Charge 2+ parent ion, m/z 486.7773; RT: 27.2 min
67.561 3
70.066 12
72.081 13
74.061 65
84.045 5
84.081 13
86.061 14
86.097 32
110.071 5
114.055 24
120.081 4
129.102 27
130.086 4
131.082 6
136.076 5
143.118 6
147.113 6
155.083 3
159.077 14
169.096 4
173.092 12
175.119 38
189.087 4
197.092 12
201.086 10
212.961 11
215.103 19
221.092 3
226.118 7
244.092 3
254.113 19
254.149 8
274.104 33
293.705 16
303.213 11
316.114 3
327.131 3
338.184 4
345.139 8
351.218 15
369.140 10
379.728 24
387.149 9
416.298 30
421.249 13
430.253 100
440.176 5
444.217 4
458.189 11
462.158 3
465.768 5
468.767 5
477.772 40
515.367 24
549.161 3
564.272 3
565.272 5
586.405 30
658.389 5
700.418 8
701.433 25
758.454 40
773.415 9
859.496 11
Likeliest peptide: (ac)-ATGDAVLKR, 0.99
Elemental formula: C41H73N13O14
Mass error: +0.1 ppm
Matched intensity: 78%
Cleavages seen: 8 of 8
Species: Bos taurus
Precursor neutral mass: 971.540 Da
Fragment ions: 175.12 [y1 +R], 303.21 [y2 +K], 416.30 [y3 +L], 515.37 [y4 +V], 586.41 [y5 +A], 293.71 [y5++], 701.43 [y6 +D], 351.22 [y6++], 758.45 [y7 +G], 379.73 [y7++], 859.50 [y8 +T], 430.25 [y8++], 114.06 [b1 +(ac)-A], 215.10 [b2 +T], 387.15 [b4 +GD], 458.19 [b5 +A], 421.25 [y8-H2O++], 197.09 [b2-H2O], 254.11 [b3-H2O], 369.14 [b4-H2O], 440.18 [b5-H2O], 86.06 [a1], 477.77 [p-H2O++], 131.08 [int(TG-CO)], 159.08 [int(TG)], 244.09 [int(GDA)], 274.10 [int(TGD)], 345.14 [int(TGDA)], 72.08 [imm(V)], 74.06 [imm(T)], 84.08 [imm(K-NH3)], 86.10 [imm(L/I)]

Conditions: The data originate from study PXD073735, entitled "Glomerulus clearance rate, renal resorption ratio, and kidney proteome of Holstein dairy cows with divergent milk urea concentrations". Sampled organism(s): Bos taurus. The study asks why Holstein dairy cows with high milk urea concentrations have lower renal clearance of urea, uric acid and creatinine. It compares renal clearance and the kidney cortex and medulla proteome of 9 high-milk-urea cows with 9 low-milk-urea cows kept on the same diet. Sample details: strain: German Holstein; material: kidney cortex and medulla; medium: total mixed ration, 15% crude protein. Proteolysis: trypsin. The spectra were recorded on Q Exactive HF.